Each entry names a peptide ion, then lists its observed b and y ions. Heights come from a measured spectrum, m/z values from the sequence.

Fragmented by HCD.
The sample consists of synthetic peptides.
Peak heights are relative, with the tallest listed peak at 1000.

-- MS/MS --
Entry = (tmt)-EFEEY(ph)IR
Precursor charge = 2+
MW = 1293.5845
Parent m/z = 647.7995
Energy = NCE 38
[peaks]
	175.119/1000 y1+
	288.203/90 y2+
	359.213/530 b1+
	506.281/240 b2+
	531.233/280 y3+
	635.324/470 b3+
	660.275/270 y4+
	764.366/870 b4+
	789.318/60 y5+
	936.386/410 y6+
	1007.396/510 b5+

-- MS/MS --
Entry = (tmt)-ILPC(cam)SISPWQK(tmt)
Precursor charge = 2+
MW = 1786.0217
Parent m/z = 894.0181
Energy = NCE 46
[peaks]
	343.254/1000 b1+
	376.276/260 y1+
	456.338/410 b2+
	504.334/210 y2+
	690.414/80 y3+
	713.422/60 b4+
	787.466/210 y4+
	800.454/80 b5+
	874.498/80 y5+
	913.538/10 b6+
	1000.570/10 b7+

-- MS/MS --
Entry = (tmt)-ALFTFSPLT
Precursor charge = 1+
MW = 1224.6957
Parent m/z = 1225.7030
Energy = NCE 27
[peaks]
	301.207/40 b1+
	330.202/30 y3+
	414.291/80 b2+
	561.360/180 b3+
	662.407/240 b4+
	809.476/410 b5+
	896.508/1000 b6+
	1106.645/340 b8+

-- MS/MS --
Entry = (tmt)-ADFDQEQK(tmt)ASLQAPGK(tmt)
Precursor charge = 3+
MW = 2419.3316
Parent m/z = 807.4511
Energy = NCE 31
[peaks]
	265.679/43 y3++
	301.207/109 b1+
	376.276/87 y1+
	416.234/326 b2+
	433.297/43 y2+
	530.350/1000 y3+
	563.303/43 b3+
	601.387/413 y4+
	678.330/478 b4+
	679.432/87 y9++
	710.877/304 b8++
	729.446/261 y5+
	743.461/196 y10++
	746.396/326 b9++
	789.912/370 b10++
	842.530/130 y6+
	846.454/326 b11++
	872.012/478 y12++
	910.483/674 b12++
	929.562/304 y7+
	935.431/130 b6+
	946.002/717 b13++
	1000.599/152 y8+
	1003.060/283 y14++
	1023.039/43 b15++
	1060.573/130 y15++
	1063.489/65 b7+

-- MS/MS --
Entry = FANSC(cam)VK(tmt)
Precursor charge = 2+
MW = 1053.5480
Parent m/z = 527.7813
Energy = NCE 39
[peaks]
	219.113/290 b2+
	333.156/80 b3+
	376.276/1000 y1+
	420.188/50 b4+
	475.344/670 y2+
	635.375/340 y3+
	722.407/330 y4+
	836.450/100 y5+
	907.487/30 y6+

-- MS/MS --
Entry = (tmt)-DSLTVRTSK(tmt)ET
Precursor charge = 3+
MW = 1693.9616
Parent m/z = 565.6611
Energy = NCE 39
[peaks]
	120.066/43 y1+
	345.197/409 b1+
	432.229/280 b2+
	451.269/247 b6++
	475.777/43 y6++
	501.793/32 b7++
	525.311/65 y7++
	545.313/1000 b3+
	575.835/43 y8++
	606.366/118 y3+
	632.377/86 y9++
	646.361/559 b4+
	675.893/634 y10++
	693.398/269 y4+
	745.429/161 b5+
	794.446/419 y5+

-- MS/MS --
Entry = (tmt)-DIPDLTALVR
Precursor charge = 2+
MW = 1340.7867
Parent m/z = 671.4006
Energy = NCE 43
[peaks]
	175.119/490 y1+
	274.187/50 y2+
	345.197/1000 b1+
	387.271/30 y3+
	458.281/250 b2+
	559.356/30 y5+
	670.361/250 b4+
	672.440/230 y6+
	783.445/70 b5+
	787.467/20 y7+
	884.520/130 y8+
	955.530/50 b7+
	997.604/90 y9+
	1068.614/10 b8+

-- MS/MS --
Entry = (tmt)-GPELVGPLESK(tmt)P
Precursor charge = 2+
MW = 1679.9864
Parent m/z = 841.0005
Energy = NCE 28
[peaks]
	287.192/50 b1+
	473.328/30 y2+
	513.287/110 b3+
	560.361/140 y3+
	626.371/140 b4+
	689.403/40 y4+
	697.908/50 y11++
	725.440/260 b5+
	782.461/110 b6+
	783.469/1000 b11++
	899.540/80 y6+
	956.561/270 y7+
	992.598/30 b8+
	1055.630/80 y8+
	1121.640/80 b9+
	1168.714/40 y9+
	1394.809/50 y11+

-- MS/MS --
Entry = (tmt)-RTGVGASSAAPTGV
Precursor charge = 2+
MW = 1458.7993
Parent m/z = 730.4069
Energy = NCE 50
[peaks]
	118.086/280 y1+
	175.108/520 y2+
	276.155/620 y3+
	373.208/430 y4+
	386.271/310 b1+
	429.753/850 b7++
	473.269/1000 b8++
	487.319/20 b2+
	508.788/310 b9++
	544.340/100 b3+
	643.409/70 b4+
	700.430/160 b5+
	771.467/120 b6+
	858.500/120 b7+
	945.531/310 b8+
	1016.569/220 b9+
	1087.606/30 b10+

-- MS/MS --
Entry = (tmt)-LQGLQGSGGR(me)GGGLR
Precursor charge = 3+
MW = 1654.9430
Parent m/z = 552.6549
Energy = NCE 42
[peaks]
	175.119/790 y1+
	288.203/30 y2+
	315.196/30 y6++
	343.254/310 b1+
	343.706/20 y7++
	345.224/40 y3+
	372.217/40 y8++
	402.246/70 y4+
	444.244/70 y10++
	459.267/440 y5+
	471.313/250 b2+
	508.273/80 y11++
	528.334/1000 b3+
	564.815/60 y12++
	593.326/220 y13++
	599.349/50 b10++
	641.418/390 b4+
	656.370/60 b12++
	657.355/380 y14++
	684.881/170 b13++
	741.423/70 b14++
	743.427/150 y8+
	769.477/110 b5+
	826.498/50 b6+
	887.481/40 y10+
	1015.539/50 y11+

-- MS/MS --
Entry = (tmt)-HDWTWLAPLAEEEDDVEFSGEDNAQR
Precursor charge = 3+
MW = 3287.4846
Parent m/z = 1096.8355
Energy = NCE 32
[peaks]
	175.119/110 y1+
	303.178/50 y2+
	374.215/100 y3+
	385.195/60 b4++
	478.235/240 b5++
	482.256/220 b2+
	488.258/230 y4+
	534.777/190 b6++
	570.295/270 b7++
	603.284/160 y5+
	618.822/120 b8++
	668.335/120 b3+
	675.364/60 b9++
	710.882/40 b10++
	732.327/50 y6+
	769.383/340 b4+
	775.404/60 b11++
	789.349/370 y7+
	839.925/40 b12++
	876.381/470 y8+
	955.462/310 b5+
	970.393/70 y17++
	1019.473/120 b15++
	1023.449/510 y9+
	1068.546/620 b6+
	1069.007/60 b16++
	1139.583/1000 b7+
	1152.492/490 y10+
	1251.560/110 y11+
	1349.720/70 b9+
	1366.587/90 y12+
	1420.757/50 b10+
	1481.614/80 y13+
	1610.656/60 y14+